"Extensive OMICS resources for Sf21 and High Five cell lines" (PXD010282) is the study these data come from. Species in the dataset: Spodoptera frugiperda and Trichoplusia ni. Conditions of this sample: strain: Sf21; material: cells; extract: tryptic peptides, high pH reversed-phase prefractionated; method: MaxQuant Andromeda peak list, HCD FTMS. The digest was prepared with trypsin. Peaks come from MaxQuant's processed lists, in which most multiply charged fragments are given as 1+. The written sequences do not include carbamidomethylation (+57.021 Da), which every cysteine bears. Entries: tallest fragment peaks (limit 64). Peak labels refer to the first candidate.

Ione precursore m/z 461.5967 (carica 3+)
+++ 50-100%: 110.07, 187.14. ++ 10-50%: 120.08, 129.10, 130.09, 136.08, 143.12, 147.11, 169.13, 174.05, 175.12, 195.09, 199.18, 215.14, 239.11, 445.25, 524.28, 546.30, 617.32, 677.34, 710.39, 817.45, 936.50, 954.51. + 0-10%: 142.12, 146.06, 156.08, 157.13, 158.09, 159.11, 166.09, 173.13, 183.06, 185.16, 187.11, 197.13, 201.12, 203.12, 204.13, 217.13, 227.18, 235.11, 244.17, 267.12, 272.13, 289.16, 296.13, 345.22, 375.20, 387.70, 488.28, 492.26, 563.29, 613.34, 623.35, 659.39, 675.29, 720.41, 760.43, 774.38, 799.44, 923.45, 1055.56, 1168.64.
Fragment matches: 175.12 = y1, 289.16 = y2, 445.25 = y4, 546.30 = y5, 659.39 = y6, 760.43 = y7, 817.45 = y8, 954.51 = y9, 1055.56 = y10, 1168.64 = y11, 215.14 = b2, 623.35 = b6, 158.09 = y1-NH3, 272.13 = y2-NH3, 799.44 = y8-H2O, 936.50 = y9-H2O, 197.13 = b2-H2O, 187.14 = a2, 195.09 = HG internal, 199.18 = LL-CO internal, 227.18 = LL internal, 239.11 = TH internal, 296.13 = THG internal, 110.07 = imm. H
Rank 1: TLLTHGTLTGVNR
Probability correct: 99%
Molecular formula: C59H103N19O19 | Calculated mass: 1381.7678 Da | Precursor error: +0.4 ppm | Bond coverage: 10 of 12 | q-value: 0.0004 | Precursor neutral mass: 1381.768 Da | Specificity: one end was not made by the enzyme | Residues whose order the peaks leave open: T1-L2, G10-V11